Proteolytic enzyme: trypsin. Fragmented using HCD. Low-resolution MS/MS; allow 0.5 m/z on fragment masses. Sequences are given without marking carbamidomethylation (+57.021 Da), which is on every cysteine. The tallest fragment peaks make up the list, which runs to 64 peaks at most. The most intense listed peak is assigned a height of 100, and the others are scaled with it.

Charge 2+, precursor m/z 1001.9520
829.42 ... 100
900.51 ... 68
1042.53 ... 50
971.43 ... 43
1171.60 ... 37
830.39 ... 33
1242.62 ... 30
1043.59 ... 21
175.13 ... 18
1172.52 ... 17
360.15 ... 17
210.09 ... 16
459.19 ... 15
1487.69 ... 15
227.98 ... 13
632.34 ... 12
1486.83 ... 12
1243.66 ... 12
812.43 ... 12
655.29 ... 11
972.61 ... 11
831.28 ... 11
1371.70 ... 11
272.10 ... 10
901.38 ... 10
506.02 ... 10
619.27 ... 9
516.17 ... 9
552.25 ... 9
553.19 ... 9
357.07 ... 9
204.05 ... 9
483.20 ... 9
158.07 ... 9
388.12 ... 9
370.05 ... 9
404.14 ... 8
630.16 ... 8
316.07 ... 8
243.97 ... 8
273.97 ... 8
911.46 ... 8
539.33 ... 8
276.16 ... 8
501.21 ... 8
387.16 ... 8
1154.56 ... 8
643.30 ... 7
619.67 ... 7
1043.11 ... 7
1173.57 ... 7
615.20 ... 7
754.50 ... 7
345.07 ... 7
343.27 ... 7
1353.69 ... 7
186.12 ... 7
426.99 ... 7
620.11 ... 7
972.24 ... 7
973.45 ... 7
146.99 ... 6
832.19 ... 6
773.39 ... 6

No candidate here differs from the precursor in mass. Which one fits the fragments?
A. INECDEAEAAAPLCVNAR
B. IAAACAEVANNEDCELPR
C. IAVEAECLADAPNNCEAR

Answer: A (INECDEAEAAAPLCVNAR). Matched b and y ions stand at 16 for A, 3 for B and 2 for C.

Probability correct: 99%
Ions assigned:
* 158.07 = y1-NH3
* 175.13 = y1
* 210.09 = b2-H2O
* 227.98 = b2
* 343.27 = y3-NH3
* 357.07 = b3
* 360.15 = y3
* 459.19 = y4
* 615.20 = b5-NH3
* 619.27 = y5
* 632.34 = b5
* 812.43 = y7-NH3
* 829.42 = y7
* 830.39 = y7 13C
* 900.51 = y8
* 901.38 = y8 13C
* 971.43 = y9
* 972.24 = y9 13C
* 1042.53 = y10
* 1154.56 = y11-NH3
* 1171.60 = y11
* 1172.52 = y11 13C
* 1242.62 = y12
* 1243.66 = y12 13C
* 1353.69 = y13-H2O
* 1371.70 = y13
* 1486.83 = y14